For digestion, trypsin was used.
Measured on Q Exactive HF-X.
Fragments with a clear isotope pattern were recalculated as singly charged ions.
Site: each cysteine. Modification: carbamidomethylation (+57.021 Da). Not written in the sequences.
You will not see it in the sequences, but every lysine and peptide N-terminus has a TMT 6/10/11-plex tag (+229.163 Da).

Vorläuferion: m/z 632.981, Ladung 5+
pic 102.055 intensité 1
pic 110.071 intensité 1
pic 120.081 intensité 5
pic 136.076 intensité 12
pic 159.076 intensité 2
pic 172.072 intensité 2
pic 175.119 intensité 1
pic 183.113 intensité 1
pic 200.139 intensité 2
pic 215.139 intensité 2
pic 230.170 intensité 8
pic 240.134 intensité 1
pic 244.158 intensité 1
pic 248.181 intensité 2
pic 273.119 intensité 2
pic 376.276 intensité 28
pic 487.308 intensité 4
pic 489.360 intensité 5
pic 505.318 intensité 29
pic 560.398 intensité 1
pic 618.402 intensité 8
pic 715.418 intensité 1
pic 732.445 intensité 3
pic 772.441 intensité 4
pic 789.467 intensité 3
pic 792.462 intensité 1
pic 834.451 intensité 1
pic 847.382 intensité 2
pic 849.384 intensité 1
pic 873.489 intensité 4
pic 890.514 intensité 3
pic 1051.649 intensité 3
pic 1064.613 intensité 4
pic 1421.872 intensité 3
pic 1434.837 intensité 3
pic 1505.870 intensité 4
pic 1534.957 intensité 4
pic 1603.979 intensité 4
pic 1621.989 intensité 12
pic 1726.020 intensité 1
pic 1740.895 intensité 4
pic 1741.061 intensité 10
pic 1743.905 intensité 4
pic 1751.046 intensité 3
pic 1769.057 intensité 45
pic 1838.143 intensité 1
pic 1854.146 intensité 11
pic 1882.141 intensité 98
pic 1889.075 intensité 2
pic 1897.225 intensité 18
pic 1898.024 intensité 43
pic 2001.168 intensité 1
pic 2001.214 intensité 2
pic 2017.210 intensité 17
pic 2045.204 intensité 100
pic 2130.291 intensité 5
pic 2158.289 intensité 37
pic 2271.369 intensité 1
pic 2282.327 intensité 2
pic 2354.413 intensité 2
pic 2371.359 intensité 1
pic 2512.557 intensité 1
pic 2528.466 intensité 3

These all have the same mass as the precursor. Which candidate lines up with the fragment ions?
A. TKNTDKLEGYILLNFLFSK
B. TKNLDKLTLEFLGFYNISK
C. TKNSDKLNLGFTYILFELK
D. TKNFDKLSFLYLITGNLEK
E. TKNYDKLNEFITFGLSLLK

D

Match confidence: very high
Interpreted peaks: 376.276 -> y1 +K, 505.318 -> y2 +E, 618.402 -> y3 +L, 732.445 -> y4 +N, 789.467 -> y5 +G, 890.514 -> y6 +T, 1064.613 -> b5, 1421.872 -> b6 +K, 1534.957 -> b7 +L, 1621.989 -> b8 +S, 1769.057 -> b9 +F, 1882.141 -> b10 +L, 2045.204 -> b11 +Y, 2158.289 -> b12 +L, 2271.369 -> b13 +I, 487.308 -> y2-H2O, 244.158 -> y2-H2O++, 715.418 -> y4-NH3, 772.441 -> y5-NH3, 873.489 -> y6-NH3, 1603.979 -> b8-H2O, 1751.046 -> b9-H2O, 2354.413 -> b14-H2O, 1741.061 -> a9, 1854.146 -> a10, 2017.210 -> a11, 2130.291 -> a12, 159.076 -> int(TG), 172.072 -> int(GN), 215.139 -> int(IT), 273.119 -> int(TGN), 102.055 -> imm(E), 120.081 -> imm(F), 136.076 -> imm(Y), 230.170 -> whole tag